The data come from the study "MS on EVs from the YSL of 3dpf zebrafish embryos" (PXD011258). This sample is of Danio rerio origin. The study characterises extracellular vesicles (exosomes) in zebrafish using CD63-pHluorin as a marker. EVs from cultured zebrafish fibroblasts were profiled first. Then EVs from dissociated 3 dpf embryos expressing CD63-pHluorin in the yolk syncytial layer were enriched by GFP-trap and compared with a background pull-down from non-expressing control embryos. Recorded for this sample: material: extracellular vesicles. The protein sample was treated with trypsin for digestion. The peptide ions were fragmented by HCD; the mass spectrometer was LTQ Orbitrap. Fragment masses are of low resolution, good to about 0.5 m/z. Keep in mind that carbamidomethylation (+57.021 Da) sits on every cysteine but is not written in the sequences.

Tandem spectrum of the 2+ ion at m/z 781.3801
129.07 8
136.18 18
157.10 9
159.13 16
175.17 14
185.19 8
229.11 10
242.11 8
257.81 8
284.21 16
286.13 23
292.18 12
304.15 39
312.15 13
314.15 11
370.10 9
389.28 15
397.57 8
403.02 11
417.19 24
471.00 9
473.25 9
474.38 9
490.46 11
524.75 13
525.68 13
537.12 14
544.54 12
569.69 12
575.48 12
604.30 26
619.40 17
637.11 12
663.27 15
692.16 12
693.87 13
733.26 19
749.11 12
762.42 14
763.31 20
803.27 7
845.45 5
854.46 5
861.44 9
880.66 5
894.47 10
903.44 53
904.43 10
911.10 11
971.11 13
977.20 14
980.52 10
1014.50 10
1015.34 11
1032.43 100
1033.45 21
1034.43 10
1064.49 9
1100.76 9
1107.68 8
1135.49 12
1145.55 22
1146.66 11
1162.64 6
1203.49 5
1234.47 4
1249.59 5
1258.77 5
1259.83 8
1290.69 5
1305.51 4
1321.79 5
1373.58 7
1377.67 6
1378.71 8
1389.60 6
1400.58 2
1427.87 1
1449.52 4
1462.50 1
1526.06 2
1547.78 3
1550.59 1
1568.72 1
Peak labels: y1 at 175.17; y2 at 312.15; y4 at 604.30; y5 at 733.26; y7 at 903.44; y8 at 1032.43; y9 at 1145.55; y10 at 1258.77; y11 at 1373.58; b3 at 304.15; b4 at 417.19; y1-H2O at 157.10; y8-H2O at 1014.50; b3-H2O at 286.13; a4 at 389.28; immonium Y at 136.18; y7 isotope at 904.43; y8 isotope at 1033.45; y9 isotope at 1146.66
What it could be:
1. STDLIEGLEYEHR - almost certain, 99%
PTMs: none; Monoisotopic mass: 1560.7420 Da; Error: +2.3 ppm; Bond coverage: 9 of 12; Protein match: Titin isoform X1 (ttn.1, A0AC58GHJ4)